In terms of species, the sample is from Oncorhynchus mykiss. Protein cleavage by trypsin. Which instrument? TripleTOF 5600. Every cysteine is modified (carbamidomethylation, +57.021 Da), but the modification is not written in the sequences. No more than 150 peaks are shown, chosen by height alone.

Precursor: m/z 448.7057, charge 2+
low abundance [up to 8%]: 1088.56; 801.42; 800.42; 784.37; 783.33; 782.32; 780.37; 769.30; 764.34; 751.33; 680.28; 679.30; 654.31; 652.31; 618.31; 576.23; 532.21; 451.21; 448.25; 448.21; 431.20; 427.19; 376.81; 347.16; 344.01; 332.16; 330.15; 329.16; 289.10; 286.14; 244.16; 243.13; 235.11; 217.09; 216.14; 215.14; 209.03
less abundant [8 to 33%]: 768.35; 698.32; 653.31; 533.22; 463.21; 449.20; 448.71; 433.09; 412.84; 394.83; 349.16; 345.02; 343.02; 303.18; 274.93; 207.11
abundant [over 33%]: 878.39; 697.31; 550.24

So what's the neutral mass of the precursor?
Mass (neutral) 895.397 Da, computed as (m/z − 1.00728) × 2.

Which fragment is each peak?
207.11 (int. FS-28), 235.11 (int. FS), 289.10 (int. CQ), 303.18 (y2), 329.16 (b3-18), 330.15 (b3-17), 349.16 (y5^2), 463.21 (y3), 533.22 (y4-17), 550.24 (y4), 576.23 (b5-18), 679.30 (y5-18), 680.28 (y5-17), 697.31 (y5), 751.33 (y6-17), 768.35 (y6)

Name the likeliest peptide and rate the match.
QAFSCQR
Certainty: near certain, 99%

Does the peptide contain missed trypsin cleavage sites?
Missed cleavages: none.